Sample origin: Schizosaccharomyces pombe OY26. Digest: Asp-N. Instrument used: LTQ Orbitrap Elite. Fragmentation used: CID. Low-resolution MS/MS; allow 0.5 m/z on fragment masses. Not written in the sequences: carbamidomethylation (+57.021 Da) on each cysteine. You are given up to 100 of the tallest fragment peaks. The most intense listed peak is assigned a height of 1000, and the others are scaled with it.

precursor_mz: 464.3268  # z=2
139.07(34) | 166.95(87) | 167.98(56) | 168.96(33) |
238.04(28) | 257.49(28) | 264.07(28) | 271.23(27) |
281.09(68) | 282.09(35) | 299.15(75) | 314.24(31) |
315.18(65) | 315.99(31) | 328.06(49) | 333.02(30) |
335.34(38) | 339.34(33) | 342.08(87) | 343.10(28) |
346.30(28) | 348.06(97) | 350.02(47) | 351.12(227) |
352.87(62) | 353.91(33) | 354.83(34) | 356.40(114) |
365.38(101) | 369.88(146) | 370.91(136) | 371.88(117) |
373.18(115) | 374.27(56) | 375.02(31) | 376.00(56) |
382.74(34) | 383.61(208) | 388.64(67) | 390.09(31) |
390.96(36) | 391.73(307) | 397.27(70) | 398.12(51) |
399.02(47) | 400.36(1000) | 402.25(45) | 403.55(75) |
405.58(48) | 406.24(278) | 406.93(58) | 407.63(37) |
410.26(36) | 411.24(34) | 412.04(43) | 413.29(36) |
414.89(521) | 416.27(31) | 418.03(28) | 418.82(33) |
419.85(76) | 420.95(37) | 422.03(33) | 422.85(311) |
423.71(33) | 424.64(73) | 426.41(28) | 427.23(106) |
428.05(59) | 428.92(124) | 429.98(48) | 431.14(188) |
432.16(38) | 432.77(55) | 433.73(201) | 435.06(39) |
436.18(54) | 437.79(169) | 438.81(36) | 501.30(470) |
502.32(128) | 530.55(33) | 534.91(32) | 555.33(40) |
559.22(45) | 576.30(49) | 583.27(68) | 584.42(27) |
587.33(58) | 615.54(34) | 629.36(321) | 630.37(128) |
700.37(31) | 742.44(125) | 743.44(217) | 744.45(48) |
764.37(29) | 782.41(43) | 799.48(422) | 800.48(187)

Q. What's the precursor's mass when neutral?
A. The value is 926.639 Da, the product of (m/z − 1.00728) and 2.

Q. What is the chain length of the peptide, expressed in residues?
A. It contains 8 residues.

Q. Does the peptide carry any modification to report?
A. Nope.

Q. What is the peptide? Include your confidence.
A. KGIKKRVV
ID confidence: near certain
Other contenders: nothing close

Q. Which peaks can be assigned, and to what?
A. 373.18 -> y(3), 501.30 -> y(4), 629.36 -> y(5), 742.44 -> y(6), 799.48 -> y(7), 400.36 -> y(7)++, 299.15 -> b(3), 427.23 -> b(4), 555.33 -> b(5), 356.40 -> b(6)++, 281.09 -> b(3)-H2O, 410.26 -> b(4)-NH3, 271.23 -> a(3), 502.32 -> y(4) 13C, 630.37 -> y(5) 13C, 800.48 -> y(7) 13C